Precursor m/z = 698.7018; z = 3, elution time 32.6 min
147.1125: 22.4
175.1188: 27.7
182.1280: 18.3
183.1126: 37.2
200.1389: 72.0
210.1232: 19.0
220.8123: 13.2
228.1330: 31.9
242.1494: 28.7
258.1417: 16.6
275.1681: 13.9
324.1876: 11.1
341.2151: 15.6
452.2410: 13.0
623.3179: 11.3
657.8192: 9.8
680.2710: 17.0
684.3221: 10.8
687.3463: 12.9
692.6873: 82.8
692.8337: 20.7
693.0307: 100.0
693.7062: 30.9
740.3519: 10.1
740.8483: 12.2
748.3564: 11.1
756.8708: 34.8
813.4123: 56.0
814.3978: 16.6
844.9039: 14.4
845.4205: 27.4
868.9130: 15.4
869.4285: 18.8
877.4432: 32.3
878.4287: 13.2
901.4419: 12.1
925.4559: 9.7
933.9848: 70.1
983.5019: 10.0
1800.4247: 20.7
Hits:
#1 QVLQLQASHRESEEALQK | highly likely
Chemical formula: C88H148N28O31; Monoisotopic mass: 2093.0865 Da; Precursor mass error: -1.4 ppm; Backbone bonds with an ion: 8 of 17; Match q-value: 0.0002; Species: Homo sapiens; Order not fixed by the main ion series: A7-L16
Explained peaks: [(147.11, "y1+"), (200.14, "a2+"), (210.12, "b2-H2O+"), (228.13, "b2+"), (242.15, "internal LQ"), (258.14, "y2-NH3+"), (275.17, "y2+"), (324.19, "b3-NH3+"), (341.22, "b3+"), (684.32, "y12-NH3++"), (692.69, "precursor-H2O+++"), (692.83, "y12++"), (693.03, "precursor-NH3+++"), (748.36, "y13-NH3++"), (756.87, "y13++"), (813.41, "y14++"), (845.42, "b15-NH3++"), (877.44, "y15++"), (925.46, "y16-NH3++"), (933.98, "y16++"), (983.50, "y17++")]

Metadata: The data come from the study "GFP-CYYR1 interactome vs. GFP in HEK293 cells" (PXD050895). Species of origin: Homo sapiens. Recorded for this sample: strain: HEK293; material: cell lysate; extract: GFP-Trap affinity pull-down. Proteolytic enzyme: trypsin. The measurements used Q Exactive HF-X as the mass spectrometer and HCD for fragmentation.